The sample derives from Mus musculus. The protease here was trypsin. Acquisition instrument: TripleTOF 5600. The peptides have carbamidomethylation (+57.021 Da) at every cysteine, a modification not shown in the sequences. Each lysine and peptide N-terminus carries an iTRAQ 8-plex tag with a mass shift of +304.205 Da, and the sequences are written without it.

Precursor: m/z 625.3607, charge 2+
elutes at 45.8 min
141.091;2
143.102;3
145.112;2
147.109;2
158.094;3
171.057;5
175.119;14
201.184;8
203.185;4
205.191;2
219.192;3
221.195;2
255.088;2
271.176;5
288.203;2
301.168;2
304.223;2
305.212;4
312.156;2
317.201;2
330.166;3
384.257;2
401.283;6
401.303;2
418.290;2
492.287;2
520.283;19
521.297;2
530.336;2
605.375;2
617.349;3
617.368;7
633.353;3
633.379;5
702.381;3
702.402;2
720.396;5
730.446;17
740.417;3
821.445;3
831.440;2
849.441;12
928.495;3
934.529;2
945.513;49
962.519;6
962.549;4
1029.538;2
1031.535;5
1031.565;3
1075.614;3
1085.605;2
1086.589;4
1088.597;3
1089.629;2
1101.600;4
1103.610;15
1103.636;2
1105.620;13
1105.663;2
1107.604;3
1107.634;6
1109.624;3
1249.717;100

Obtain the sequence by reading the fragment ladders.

Given a precursor m/z of 625.3607 and a charge of 2+, the neutral mass equals 1248.707 Da.

y series, read from the C-terminus, starting from water plus a proton (19.018):
y1 175.119: +156.101 = R
y2 288.203: +113.084 = L/I
y3 401.283: +113.080 = L/I
y4 530.336: +129.053 = E
y5 617.368: +87.032 = S
From the last y ion to the intact peptide (MH+): 632.35 = residues not identified by this step

b series read N-terminus first; origin at a proton (1.007):
b? 633.353: +632.346 = residues not identified by this step
b? 720.396: +87.043 = S
b? 849.441: +129.045 = E
b? 962.519: +113.078 = L/I
b? 1075.614: +113.095 = L/I
Last b ion to whole peptide (MH+, less water): 156.09 = R

From these steps alone: [632.346]SELLR. Mass does not tell L from I, so L stands for either.

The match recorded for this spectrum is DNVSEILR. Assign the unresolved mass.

632.346: [iTRAQ8plex]-DNV, 632.344 by calculation
Its calculated mass is 1248.698 Da, and the precursor gives 1248.707.

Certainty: high, 90%
Explained peaks: 1249.717: parent | 175.119: y1 | 849.441: b5 | 617.368: y5 | 962.519: b6 | 401.283: y3 | 271.176: y2-NH3 | 720.396: b4 | 821.445: a5 | 1075.614: b7 | 158.094: y1-NH3 | 633.353: b3 | 702.381: b4-H2O | 288.203: y2 | 530.336: y4 | 831.440: b5-H2O | 384.257: y3-NH3 | 934.529: a6